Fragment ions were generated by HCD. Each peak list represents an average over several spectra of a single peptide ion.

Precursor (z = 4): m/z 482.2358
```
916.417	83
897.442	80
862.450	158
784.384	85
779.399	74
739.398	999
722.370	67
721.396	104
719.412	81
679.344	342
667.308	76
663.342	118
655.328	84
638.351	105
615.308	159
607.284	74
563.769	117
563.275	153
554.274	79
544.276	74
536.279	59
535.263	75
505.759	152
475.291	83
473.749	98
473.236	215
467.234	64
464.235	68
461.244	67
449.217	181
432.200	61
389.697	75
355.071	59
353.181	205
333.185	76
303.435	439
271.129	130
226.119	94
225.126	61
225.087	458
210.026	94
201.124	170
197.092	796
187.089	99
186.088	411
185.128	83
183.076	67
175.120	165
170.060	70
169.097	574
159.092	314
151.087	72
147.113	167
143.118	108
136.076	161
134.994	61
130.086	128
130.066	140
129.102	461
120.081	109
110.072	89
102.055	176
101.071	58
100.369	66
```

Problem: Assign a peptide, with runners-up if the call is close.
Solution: KTQADAWDINQGHQSAR, probability 0.99

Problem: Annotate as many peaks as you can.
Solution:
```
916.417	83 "b8"
897.442	80 "y8"
862.450	158 "?"
784.384	85 "?"
779.399	74 "?"
739.398	999 "?"
722.370	67 "?"
721.396	104 "?"
719.412	81 "?"
679.344	342 "?"
667.308	76 "?"
663.342	118 "?"
655.328	84 "y6"
638.351	105 "?"
615.308	159 "b6"
607.284	74 "?"
563.769	117 "b10-NH3++"
563.275	153 "y10++"
554.274	79 "y10-H2O++"
544.276	74 "b5"
536.279	59 "?"
535.263	75 "?"
505.759	152 "y9++"
475.291	83 "?"
473.749	98 "?"
473.236	215 "?"
467.234	64 "?"
464.235	68 "?"
461.244	67 "y4"
449.217	181 "y8++"
432.200	61 "?"
389.697	75 "?"
355.071	59 "?"
353.181	205 "?"
333.185	76 "y3"
303.435	439 "?"
271.129	130 "?"
226.119	94 "?"
225.126	61 "?"
225.087	458 "?"
210.026	94 "?"
201.124	170 "?"
197.092	796 "?"
187.089	99 "?"
186.088	411 "?"
185.128	83 "?"
183.076	67 "?"
175.120	165 "y1"
170.060	70 "?"
169.097	574 "?"
159.092	314 "immonium W"
151.087	72 "?"
147.113	167 "?"
143.118	108 "?"
136.076	161 "?"
134.994	61 "?"
130.086	128 "?"
130.066	140 "?"
129.102	461 "?"
120.081	109 "?"
110.072	89 "immonium H"
102.055	176 "?"
101.071	58 "immonium Q"
100.369	66 "?"
```

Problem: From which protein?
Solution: Ferrienterobactin receptor (fepA, P05825), residues 219 to 235.